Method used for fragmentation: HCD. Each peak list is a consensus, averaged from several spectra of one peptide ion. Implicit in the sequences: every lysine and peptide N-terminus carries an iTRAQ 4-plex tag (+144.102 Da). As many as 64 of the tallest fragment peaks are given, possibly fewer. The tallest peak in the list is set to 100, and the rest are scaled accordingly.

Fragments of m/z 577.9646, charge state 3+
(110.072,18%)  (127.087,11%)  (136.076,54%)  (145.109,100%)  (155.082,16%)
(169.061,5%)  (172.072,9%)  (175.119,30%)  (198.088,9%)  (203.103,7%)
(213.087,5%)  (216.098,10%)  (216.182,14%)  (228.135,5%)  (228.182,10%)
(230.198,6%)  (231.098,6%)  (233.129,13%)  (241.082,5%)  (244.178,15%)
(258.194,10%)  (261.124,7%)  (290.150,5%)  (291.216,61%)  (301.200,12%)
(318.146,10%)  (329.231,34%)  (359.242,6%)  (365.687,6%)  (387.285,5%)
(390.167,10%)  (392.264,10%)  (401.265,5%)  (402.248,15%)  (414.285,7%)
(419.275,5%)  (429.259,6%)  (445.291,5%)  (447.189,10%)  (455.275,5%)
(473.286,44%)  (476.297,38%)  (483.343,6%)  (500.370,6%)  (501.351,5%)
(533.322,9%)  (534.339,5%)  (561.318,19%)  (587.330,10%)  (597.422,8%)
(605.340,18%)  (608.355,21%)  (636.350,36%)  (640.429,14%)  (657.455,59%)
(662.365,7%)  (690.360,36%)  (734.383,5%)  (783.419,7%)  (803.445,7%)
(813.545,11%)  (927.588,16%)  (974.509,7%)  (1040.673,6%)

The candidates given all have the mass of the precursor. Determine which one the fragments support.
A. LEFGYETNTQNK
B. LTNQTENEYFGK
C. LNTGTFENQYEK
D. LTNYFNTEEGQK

Answer: D, LTNYFNTEEGQK. b and y ions matched in the spectrum: 3 for A, 4 for B, 3 for C and 10 for D.

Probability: 99%
Peak labels:
  136.08 imm(Y)
  145.11 tag ion
  230.20 a1
  258.19 b1
  291.22 y1
  359.24 b2
  401.27 y2-H2O
  402.25 y2-NH3
  419.28 y2
  445.29 a3
  455.28 b3-H2O
  473.29 b3
  476.30 y3
  587.33 y4-H2O
  605.34 y4
  608.36 a4
  636.35 b4
  734.38 y5
  783.42 b5